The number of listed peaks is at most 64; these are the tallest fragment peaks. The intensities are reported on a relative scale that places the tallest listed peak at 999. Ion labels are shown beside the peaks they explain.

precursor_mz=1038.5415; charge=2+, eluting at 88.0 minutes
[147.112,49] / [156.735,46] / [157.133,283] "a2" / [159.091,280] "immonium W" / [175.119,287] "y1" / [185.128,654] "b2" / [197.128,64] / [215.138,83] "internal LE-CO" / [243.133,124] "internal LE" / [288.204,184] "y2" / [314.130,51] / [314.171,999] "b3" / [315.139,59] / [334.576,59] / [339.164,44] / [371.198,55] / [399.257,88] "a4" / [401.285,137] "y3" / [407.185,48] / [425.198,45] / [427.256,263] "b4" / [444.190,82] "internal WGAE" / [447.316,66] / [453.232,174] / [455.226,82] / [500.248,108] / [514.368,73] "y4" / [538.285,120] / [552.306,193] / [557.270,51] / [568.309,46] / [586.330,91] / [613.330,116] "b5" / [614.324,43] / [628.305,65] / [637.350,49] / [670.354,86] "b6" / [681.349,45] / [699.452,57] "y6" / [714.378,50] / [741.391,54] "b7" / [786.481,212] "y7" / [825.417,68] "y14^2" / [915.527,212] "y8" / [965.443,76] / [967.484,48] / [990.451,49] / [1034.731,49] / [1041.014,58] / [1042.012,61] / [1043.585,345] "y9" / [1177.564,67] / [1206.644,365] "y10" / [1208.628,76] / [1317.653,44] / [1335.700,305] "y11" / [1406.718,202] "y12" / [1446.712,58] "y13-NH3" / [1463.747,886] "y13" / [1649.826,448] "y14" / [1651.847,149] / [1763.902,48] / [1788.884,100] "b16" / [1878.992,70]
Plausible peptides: {"ALEIWGAEYQESNALLLR": "almost certain"}
Modifications: none; Molecular formula: C94H146N24O29; Error: -0.1 ppm; Share of listed intensity explained: 74%; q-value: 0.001; Source protein: Phosphoribosylformylglycinamidine synthase (PFAS, O15067); Location: 551-568; Protein's organism: Homo sapiens; Neutral mass: 2075.068 Da; Termini: one end was not made by the enzyme

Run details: The sample material stems from Homo sapiens. Sample details: strain: HEK293; material: cell lysate; extract: GFP-Trap affinity pull-down. Protein digestion was performed with trypsin. The measurements used Q Exactive HF-X as the mass spectrometer and HCD for fragmentation.